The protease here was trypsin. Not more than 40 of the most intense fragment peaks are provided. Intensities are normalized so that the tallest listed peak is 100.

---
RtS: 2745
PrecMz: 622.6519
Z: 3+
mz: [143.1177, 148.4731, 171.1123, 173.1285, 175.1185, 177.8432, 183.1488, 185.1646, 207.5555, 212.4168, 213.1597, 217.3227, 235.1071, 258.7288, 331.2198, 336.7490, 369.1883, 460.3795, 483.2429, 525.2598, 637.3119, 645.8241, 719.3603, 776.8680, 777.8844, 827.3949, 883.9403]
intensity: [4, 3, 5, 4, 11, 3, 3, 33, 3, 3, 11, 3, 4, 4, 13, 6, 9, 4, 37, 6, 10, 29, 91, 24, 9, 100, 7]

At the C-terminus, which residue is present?
R (arginine).

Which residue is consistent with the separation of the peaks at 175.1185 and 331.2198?
The residue matching the gap of 156.1013 is arginine (R), residue mass 156.1011.

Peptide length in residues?
15 residues.

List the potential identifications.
{"VLTDFPIDLDQYDRR": "99%"}

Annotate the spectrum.
y1 (175.1185), a2 (185.1646), b2 (213.1597), y2 (331.2198), y5²⁺ (369.1883), y7²⁺ (483.2429), y10-NH3²⁺ (637.3119), y10²⁺ (645.8241), y11²⁺ (719.3603), y12²⁺ (776.8680), y13²⁺ (827.3949), y14²⁺ (883.9403)

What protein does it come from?
Protein IWS1 homolog 1 (IWS1, F4ICK8), residues 313 to 327; number of other genes with the same peptide: 1.

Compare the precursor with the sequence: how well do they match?
Calculation gives m/z 622.6513, hence an error of +1.0 ppm.

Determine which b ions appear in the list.
b2.

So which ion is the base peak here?
Identity of m/z 827.3949: y13²⁺ - the last 13 residues (TDFPIDLDQYDRR), charge 2+.